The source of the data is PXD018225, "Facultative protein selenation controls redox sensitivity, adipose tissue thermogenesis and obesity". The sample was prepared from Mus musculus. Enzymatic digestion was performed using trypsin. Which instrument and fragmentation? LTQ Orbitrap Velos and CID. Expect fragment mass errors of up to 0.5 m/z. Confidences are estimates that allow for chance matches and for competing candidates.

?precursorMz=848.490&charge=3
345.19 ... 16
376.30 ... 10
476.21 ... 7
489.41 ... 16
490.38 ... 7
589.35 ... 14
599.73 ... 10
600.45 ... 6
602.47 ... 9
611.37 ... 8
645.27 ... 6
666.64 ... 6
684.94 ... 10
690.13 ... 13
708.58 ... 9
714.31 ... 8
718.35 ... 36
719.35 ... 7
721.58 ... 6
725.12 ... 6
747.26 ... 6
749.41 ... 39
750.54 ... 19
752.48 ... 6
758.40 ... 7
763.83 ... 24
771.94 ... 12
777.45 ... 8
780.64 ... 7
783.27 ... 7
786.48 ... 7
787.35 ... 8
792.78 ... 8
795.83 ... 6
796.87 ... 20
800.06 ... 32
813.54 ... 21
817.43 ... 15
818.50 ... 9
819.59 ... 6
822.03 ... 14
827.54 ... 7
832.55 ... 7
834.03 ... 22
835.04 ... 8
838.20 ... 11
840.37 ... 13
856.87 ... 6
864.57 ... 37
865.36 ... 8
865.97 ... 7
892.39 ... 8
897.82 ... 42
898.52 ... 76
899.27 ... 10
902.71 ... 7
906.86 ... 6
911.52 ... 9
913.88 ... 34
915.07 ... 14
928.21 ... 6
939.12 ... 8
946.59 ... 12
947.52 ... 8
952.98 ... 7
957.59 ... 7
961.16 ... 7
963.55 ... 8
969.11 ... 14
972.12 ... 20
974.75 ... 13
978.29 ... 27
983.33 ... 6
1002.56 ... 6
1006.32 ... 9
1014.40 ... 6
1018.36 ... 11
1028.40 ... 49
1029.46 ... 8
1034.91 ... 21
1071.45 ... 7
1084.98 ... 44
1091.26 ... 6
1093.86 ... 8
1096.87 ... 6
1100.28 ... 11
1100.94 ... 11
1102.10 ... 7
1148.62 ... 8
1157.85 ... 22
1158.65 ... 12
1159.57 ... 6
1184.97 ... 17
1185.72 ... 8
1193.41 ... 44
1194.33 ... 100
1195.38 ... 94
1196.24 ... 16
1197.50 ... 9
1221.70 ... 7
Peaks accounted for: y1+ +K[+229.1629] 376.30 | y2+ +L 489.41 | y3+ +L 602.47 | y4+ +F 749.41 | y5+ +D 864.57 | y6+ +K[+229.1629] 1221.70 | y6++ 611.37 | y7++ +F 684.94 | y11++ 913.88 | y12++ +E 978.29 | y13++ +I 1034.91 | y14++ +M 1100.28 | b1+ +[+229.1629]-D 345.19 | b2+ +M 476.21 | b3+ +I 589.35 | b4+ +E 718.35 | b5+ +V 817.43 | b6+ +E 946.59 | b10++ 840.37 | b11++ +D 897.82 | b13++ +FL 1028.40 | b14++ +L 1084.98 | y2+ isotope 490.38 | b4+ isotope 719.35 | y4+ isotope 750.54 | b5+ isotope 818.50 | b6+ isotope 947.52
Best match: [+229.1629]-DMIEVETQFK[+229.1629]DFLLK[+229.1629]
Conf.: firm
Modifications: a TMT 6/10/11-plex tag on the N-terminus, a TMT 6/10/11-plex tag on K10 and a TMT 6/10/11-plex tag on K15; Cleavages seen: 13 of 14; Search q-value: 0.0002; Order taken from the database: T7-Q8